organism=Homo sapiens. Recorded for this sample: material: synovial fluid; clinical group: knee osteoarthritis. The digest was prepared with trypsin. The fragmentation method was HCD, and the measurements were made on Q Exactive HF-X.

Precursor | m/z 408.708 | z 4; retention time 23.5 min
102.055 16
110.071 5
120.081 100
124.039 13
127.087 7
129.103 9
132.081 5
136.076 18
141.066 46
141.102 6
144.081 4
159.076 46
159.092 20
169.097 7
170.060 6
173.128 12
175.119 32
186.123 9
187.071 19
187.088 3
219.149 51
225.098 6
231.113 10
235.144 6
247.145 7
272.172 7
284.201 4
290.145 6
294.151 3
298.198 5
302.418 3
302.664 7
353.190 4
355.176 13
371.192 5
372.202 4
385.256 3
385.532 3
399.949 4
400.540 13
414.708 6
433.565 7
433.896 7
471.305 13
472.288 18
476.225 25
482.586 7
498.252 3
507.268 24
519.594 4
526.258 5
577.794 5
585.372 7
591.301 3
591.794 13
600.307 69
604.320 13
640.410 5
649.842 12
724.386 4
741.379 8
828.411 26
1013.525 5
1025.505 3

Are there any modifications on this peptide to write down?
Affirmative: carbamidomethylation on K6.

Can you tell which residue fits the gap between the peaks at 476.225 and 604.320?
A residue mass of 128.095, that of lysine (K), matches the observed gap of 128.095.

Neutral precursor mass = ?
The calculation (m/z − 1.00728) × 4 returns 1630.803 Da.

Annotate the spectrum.
imm(E)	102.055
imm(H)	110.071
imm(F)	120.081
a2	159.076
imm(W)	159.092
y1	175.119
b2	187.071
internal-FV-CO	219.149
internal-SH	225.098
internal-FV	247.145
y2	290.145
y4-NH3²⁺	294.151
y4²⁺	302.664
internal-SHK	353.190
y5²⁺	371.192
internal-WK(cam)	372.202
y8³⁺	400.540
y6²⁺	414.708
y9³⁺	433.565
y9³⁺ 13C	433.896
y3	476.225
y10³⁺	482.586
y7²⁺	507.268
y8-H2O²⁺	591.301
y8-NH3²⁺	591.794
y8²⁺	600.307
y4	604.320
y9²⁺	649.842
y5	741.379
y6	828.411
y7	1013.525

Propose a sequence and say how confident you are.
GEFVWK(cam)SHKWDR
Estimated probability: 90%